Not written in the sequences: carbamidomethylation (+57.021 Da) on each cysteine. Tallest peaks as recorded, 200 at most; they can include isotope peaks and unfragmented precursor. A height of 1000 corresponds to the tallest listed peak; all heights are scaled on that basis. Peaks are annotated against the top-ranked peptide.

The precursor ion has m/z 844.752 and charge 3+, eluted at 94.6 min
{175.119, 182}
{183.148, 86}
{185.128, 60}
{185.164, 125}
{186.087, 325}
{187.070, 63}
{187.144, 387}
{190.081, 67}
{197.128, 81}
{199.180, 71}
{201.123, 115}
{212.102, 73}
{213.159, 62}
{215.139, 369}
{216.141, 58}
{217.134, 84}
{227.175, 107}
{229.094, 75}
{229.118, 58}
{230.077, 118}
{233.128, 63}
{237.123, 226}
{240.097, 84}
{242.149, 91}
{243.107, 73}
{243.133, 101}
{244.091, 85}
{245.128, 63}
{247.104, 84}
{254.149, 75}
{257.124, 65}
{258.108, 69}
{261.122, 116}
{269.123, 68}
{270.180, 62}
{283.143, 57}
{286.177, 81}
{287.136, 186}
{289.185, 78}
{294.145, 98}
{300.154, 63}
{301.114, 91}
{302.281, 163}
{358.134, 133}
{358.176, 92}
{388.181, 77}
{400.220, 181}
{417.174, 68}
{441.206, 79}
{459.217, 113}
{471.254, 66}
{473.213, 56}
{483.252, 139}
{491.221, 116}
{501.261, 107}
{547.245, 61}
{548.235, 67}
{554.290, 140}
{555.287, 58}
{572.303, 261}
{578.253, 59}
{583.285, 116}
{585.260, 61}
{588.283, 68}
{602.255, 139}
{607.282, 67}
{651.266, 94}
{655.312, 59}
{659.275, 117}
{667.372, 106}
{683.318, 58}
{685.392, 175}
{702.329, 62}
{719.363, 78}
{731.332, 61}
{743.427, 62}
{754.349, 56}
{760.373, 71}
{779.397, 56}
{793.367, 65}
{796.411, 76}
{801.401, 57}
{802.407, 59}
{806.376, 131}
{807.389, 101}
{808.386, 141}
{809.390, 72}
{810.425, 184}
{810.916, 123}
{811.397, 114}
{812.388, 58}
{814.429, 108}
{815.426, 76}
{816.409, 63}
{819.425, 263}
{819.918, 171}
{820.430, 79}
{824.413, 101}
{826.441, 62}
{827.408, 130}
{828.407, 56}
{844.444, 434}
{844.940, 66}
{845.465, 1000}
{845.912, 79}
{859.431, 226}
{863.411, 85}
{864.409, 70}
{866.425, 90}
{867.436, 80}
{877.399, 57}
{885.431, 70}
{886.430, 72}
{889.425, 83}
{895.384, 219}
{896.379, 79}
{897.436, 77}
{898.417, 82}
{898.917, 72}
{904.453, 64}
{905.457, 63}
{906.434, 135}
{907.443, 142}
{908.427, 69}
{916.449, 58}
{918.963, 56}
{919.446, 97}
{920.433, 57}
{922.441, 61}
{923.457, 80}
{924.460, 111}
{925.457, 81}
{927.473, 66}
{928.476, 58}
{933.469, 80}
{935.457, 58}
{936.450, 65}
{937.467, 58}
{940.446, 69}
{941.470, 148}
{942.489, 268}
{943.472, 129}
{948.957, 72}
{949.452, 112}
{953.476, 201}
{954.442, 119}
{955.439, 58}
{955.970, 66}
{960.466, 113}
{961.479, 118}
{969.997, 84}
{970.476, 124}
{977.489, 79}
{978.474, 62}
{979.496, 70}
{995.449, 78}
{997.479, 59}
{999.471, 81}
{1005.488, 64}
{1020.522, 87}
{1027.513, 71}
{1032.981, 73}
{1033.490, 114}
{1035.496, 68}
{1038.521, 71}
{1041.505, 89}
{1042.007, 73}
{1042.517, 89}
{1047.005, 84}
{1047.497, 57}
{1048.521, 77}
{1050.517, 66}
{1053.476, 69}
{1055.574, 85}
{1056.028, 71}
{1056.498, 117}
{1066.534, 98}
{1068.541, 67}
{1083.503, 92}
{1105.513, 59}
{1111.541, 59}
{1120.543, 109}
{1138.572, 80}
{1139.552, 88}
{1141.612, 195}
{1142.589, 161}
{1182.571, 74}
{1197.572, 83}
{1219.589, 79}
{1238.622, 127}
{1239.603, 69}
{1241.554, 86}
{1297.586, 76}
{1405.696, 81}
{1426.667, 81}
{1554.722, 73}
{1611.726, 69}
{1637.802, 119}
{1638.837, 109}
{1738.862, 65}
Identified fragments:
237.12,y2
294.15,y3
651.27,y7
895.38,y9
215.14,b2
400.22,b4
501.26,b5
572.30,b6
685.39,b7
814.43,b8
942.49,b9
1055.57,b10
719.36,b14^2
819.43,b16^2
970.00,b19^2
1027.51,b20^2
1056.03,b21^2
197.13,b2-H2O
254.15,b3-H2O
483.25,b5-H2O
554.29,b6-H2O
667.37,b7-H2O
796.41,b8-H2O
810.43,b16-H2O^2
810.92,b16-NH3^2
859.43,b17-NH3^2
961.48,b19-NH3^2
1047.01,b21-H2O^2
1111.54,b22-NH3^2
1139.55,b23-H2O^2
187.14,a2
230.08,int GDG
243.11,int GQG
257.12,int QGA
269.12,int TGQ-H2O
286.18,int TAI
287.14,int TGQ
301.11,int DGQ
358.13,int GDGQ
388.18,int TGQT
417.17,int PFGD
602.26,int PFGDGQ
216.14,b2 M+1
815.43,b8 M+1
Top candidate: LTGQTAIEQLTSGHLSPFGDGQGAF
Chance of being right: 0.99
Modified residues: none
Formula: C111H170N30O38
Protein match: Light harvesting complex protein (LHCP29, D7FPU8)
Protein positions: 192-216
Order taken from the database: L1-T2, G3-Q4, T11-H14, L15-S16, P17-F18, A24-F25

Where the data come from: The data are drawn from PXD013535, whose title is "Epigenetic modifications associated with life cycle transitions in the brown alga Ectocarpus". Sampled organism(s): Ectocarpus siliculosus. Sample conditions: strain: Ec32; material: histones from isolated nuclei; extract: acid-extracted histones, SDS-PAGE gel band, protease digest. Cleavage enzyme: trypsin. Spectra from Q Exactive HF-X, fragmentation method HCD.